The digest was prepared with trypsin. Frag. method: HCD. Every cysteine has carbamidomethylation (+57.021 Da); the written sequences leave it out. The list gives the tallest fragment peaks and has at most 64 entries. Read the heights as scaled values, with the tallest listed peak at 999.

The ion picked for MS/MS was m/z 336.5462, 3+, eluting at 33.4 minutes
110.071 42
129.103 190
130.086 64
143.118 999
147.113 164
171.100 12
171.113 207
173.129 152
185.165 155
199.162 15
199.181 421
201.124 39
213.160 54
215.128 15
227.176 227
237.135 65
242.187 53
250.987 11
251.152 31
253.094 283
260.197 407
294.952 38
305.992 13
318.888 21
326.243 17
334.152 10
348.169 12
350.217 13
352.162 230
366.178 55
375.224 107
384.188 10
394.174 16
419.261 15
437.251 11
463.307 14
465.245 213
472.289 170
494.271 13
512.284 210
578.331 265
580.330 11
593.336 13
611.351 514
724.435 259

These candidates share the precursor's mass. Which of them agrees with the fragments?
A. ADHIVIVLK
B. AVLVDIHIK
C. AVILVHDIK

Final answer: C, AVILVHDIK. Matched b and y ions: 2 for A, 5 for B and 8 for C.

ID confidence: 99%
Fragment ions:
110.071	imm H
129.103	y1-H2O
130.086	y1-NH3
143.118	a2
147.113	y1
171.113	b2
185.165	int. VI-CO
199.181	int. IL-CO
213.160	int. VI
227.176	int. IL
237.135	int. VH
242.187	y2-H2O
253.094	int. HD
260.197	y2
326.243	int. VIL
350.217	int. LVH
352.162	int. VHD
366.178	int. HDI
375.224	y3
419.261	y7++
465.245	int. LVHD
494.271	y4-H2O
512.284	y4
593.336	y5-H2O
611.351	y5
724.435	y6